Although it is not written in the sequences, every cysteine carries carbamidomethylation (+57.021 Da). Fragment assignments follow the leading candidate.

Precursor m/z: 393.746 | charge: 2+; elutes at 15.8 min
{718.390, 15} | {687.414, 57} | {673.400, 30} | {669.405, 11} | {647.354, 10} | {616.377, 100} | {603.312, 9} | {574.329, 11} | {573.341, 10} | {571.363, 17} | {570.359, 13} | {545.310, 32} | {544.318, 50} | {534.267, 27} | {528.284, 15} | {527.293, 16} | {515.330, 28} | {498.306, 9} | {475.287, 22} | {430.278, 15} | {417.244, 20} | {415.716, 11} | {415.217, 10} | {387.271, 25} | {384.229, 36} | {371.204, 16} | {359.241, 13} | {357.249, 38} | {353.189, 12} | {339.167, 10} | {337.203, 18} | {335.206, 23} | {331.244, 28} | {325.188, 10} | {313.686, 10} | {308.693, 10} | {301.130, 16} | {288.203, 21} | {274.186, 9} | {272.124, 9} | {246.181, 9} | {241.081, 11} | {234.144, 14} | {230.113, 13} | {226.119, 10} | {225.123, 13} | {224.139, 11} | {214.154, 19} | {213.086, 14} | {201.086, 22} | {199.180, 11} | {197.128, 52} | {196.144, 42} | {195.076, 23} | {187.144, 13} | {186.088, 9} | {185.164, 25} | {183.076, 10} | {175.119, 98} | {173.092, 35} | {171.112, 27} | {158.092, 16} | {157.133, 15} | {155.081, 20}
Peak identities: 175.119 = y1, 274.186 = y2, 387.271 = y3, 515.330 = y4, 616.377 = y5, 308.693 = y5(2+), 687.414 = y6, 171.112 = b2, 158.092 = y1-NH3, 498.306 = y4-NH3, 669.405 = y6-H2O, 335.206 = y6-H2O(2+)
Putative peptide: VATQLVR (near certain)
PTMs: none
Formula: C34H63N11O10
Bond coverage: 6 of 6
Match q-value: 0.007
Measured neutral mass: 785.477 Da

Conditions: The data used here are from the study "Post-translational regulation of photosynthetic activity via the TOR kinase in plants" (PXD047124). Biological source: Nicotiana benthamiana. Recorded for this sample: material: leaf; treatment: biotin labelling; time: 30 min; extract: streptavidin enrichment of biotinylated proteins. The digestion used trypsin. Fragmentation: HCD; instrument: Q Exactive.